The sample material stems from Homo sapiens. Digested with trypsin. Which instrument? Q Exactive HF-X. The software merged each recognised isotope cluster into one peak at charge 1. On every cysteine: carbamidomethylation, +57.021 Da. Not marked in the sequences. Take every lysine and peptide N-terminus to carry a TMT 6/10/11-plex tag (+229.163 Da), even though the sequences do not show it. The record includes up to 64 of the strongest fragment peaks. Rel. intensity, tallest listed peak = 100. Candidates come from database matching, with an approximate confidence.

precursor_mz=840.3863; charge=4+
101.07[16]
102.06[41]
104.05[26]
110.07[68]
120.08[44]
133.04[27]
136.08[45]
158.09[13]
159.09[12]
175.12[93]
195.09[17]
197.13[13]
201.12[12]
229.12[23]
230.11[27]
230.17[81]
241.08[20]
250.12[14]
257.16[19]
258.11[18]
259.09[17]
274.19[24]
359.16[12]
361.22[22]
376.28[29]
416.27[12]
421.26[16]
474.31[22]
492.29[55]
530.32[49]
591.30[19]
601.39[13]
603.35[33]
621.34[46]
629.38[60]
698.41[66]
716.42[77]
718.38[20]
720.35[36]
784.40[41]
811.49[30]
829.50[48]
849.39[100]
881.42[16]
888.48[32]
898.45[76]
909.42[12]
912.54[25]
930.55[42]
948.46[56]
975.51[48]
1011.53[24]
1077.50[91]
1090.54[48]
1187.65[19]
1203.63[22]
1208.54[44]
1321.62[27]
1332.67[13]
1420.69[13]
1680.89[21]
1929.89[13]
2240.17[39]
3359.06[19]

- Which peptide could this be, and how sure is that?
  MTEEEVEMLVAGHEDSNGCINYEAFVR (almost certain)

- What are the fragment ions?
  y1 = 175.12; y2 = 274.19; y3 = 421.26; y4 = 492.29; y5 = 621.34; y6 = 784.40; y7 = 898.45; y8 = 1011.53; b3 = 591.30; b4 = 720.35; b5 = 849.39; b6 = 948.46; b7 = 1077.50; b8 = 1208.54; b9 = 1321.62; b10 = 1420.69; b15 = 1929.89; y1-NH3 = 158.09; y2-NH3 = 257.16; y7-NH3 = 881.42; int(GH) = 195.09; int(EV-CO) = 201.12; int(EV) = 229.12; int(EE-H2O) = 241.08; int(EE) = 259.09; imm E = 102.06; imm M = 104.05; imm H = 110.07; imm F = 120.08; imm C(cam) = 133.04; imm Y = 136.08; tag ion = 230.17

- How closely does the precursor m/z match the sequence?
  m/z (calc) = 840.3861; error = +0.2 ppm.